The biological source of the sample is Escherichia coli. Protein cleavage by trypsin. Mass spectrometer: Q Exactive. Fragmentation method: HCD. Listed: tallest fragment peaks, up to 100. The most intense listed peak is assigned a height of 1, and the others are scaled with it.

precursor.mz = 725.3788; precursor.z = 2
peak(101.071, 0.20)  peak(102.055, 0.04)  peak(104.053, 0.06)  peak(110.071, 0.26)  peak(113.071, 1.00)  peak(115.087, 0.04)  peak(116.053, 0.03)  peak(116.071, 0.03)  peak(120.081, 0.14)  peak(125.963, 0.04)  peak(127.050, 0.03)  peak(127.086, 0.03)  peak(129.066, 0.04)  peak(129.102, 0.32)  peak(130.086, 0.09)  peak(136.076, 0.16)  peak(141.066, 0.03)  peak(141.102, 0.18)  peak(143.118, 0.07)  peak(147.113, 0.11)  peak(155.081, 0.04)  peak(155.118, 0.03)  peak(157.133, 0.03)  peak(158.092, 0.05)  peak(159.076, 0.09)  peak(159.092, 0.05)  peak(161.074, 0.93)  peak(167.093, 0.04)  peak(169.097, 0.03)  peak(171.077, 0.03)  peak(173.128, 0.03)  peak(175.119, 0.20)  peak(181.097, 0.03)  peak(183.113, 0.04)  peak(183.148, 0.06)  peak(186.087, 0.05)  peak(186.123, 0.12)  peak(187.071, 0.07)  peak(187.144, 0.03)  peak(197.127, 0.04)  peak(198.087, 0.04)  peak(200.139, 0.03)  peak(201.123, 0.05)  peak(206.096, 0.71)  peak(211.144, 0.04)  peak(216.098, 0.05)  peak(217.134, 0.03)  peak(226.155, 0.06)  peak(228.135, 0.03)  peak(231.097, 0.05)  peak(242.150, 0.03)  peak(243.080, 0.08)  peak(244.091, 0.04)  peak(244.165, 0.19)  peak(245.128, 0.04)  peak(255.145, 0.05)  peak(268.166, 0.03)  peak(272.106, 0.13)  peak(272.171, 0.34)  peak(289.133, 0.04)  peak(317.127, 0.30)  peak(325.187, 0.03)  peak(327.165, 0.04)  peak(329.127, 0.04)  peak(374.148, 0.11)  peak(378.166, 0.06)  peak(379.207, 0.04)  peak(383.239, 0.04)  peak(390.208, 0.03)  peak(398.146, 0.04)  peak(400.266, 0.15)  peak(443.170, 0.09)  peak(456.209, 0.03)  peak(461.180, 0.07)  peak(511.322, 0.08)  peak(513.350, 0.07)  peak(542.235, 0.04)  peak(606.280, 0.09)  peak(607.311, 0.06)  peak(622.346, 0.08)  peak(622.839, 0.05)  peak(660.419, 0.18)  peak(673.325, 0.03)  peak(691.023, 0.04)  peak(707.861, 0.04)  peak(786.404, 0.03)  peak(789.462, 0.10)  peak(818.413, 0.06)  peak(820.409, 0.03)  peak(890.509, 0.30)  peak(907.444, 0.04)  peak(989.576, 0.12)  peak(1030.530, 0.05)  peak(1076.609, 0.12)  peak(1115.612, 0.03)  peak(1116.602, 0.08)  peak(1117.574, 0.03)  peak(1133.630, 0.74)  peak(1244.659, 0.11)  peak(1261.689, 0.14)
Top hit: [Carbamidomethyl]-MQGSVTEFLKPR
Confidence: favoured
Close rivals: M[Carbamidomethyl]QGSVTEFLKPR (outside chance)
The fragments leave the site open.
Neutral mass: 1448.743 Da
Annotated peaks, assuming the first:
161.074	a1
1133.630	y10
272.171	y2
890.509	y7
317.127	b2
175.119	y1
101.071	immonium Q
660.419	y5
400.266	y3
1261.689	y11
120.081	immonium F
989.576	y8
1076.609	y9
1244.659	y11-NH3
374.148	b3
789.462	y6
443.170	b4-H2O
1116.602	y10-NH3
622.346	y11-H2O++
461.180	b4
513.350	y4
378.166	internal TEF
104.053	immonium M
226.155	internal KP
158.092	y1-NH3
622.839	y11-NH3++
201.123	internal VT
255.145	y2-NH3
186.087	internal QG
231.097	internal TE
289.133	a2
542.235	b5-H2O
183.113	internal VT-H2O
102.055	immonium E
383.239	y3-NH3
1115.612	y10-H2O
173.128	internal VT-CO